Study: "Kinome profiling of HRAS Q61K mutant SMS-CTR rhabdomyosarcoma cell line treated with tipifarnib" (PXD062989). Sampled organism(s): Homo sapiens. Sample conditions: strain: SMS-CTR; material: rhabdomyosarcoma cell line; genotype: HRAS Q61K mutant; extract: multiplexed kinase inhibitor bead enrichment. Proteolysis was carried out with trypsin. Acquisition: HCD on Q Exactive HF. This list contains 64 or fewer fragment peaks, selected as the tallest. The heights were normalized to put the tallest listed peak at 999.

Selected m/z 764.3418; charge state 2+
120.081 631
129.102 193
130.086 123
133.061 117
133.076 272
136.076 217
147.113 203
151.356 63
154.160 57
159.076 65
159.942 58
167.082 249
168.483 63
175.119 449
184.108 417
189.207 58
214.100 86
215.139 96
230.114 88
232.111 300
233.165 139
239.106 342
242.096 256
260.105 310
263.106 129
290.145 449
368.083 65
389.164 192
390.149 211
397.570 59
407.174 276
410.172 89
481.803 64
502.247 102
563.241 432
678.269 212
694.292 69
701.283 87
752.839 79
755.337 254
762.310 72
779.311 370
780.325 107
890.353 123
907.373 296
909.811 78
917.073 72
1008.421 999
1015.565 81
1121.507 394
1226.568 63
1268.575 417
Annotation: imm(F) at 120.081; int(TG) at 159.076; y1 at 175.119; int(LT) at 215.139; int(TQ) at 230.114; a2 at 232.111; b2-H2O at 242.096; b2 at 260.105; y2 at 290.145; b3-H2O at 389.164; b3-NH3 at 390.149; b3 at 407.174; b4-H2O at 502.247; y5 at 563.241; y6 at 678.269; p-H2O^2+ at 755.337; y7 at 779.311; y8-NH3 at 890.353; y8 at 907.373; y9 at 1008.421; y10 at 1121.507; y11 at 1268.575
Proposed sequence: QMFLTQTDTGDDR
Certainty: 99%
Molecular formula: C62H98N18O25S; Precursor error: +1.3 ppm; Share of listed intensity explained: 65%; Bonds covered: 9 of 12; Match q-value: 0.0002; Protein: DNA-dependent protein kinase catalytic subunit (PRKDC, P78527); Protein positions: 394-406; Organism: Homo sapiens; Measured neutral mass: 1526.669 Da